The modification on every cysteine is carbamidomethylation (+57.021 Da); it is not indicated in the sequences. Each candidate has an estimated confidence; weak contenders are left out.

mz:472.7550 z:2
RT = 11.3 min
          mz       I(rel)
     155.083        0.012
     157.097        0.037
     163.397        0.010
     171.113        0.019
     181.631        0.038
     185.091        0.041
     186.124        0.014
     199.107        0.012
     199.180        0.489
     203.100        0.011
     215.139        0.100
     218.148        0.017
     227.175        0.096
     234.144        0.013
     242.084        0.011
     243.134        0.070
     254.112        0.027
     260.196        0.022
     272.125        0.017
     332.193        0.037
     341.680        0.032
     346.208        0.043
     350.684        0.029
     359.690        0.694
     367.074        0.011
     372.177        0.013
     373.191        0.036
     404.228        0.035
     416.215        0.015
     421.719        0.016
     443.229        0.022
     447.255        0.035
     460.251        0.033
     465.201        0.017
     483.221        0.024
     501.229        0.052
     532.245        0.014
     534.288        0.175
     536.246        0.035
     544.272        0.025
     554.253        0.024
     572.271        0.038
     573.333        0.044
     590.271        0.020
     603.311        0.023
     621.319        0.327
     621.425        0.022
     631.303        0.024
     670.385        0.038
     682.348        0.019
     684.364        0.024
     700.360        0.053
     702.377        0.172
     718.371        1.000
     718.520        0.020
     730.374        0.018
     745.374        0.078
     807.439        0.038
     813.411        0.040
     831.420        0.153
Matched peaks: 218.148 y2 | 332.193 y3 | 460.251 y4 | 573.333 y5 | 702.377 y6 | 831.420 y7 | 416.215 y7^2+ | 243.134 b2 | 372.177 b3 | 443.229 y4-NH3 | 684.364 y6-H2O | 813.411 y7-H2O | 215.139 a2
Peptide: IEELQNAK (99%)
Elemental formula: C40H69N11O15
Calculated mass: 943.4975 Da
Bond coverage: 6 of 7
Protein match: Protein MLP1 (MLP1, Q02455)
Protein positions: 1375-1382
Species: Saccharomyces cerevisiae

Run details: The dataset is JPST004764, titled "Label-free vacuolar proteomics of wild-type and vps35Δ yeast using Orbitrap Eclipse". This one is from Saccharomyces cerevisiae. Sample details: strain: BY4741; material: isolated vacuoles; genotype: vps35 deletion; time: stationary phase. Protein digestion was performed with trypsin. Setup: Orbitrap Eclipse, HCD.